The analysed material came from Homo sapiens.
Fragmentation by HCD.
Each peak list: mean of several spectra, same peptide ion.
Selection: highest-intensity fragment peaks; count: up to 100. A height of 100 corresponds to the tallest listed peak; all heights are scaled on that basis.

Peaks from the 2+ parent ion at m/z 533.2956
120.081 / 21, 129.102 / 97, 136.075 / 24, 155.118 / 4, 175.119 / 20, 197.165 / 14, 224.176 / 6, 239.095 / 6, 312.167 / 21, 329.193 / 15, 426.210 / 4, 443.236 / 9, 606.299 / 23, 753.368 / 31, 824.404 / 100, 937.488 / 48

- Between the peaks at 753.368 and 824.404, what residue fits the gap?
  Subtraction gives 71.036, which matches the residue mass of alanine (A) (71.037).

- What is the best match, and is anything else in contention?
  1. KLAFYNPGR (99%)

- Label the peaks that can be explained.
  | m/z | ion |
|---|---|
| 120.081 | F immonium |
| 136.075 | Y immonium |
| 175.119 | y1 |
| 224.176 | b2-H2O |
| 312.167 | y3-NH3 |
| 329.193 | y3 |
| 426.210 | y4-NH3 |
| 443.236 | y4 |
| 606.299 | y5 |
| 753.368 | y6 |
| 824.404 | y7 |
| 937.488 | y8 |

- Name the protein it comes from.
  Serpin A12 (SERPINA12, Q8IW75), residues 62 to 70.

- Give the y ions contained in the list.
  y1, y3, y4, y5, y6, y7 and y8.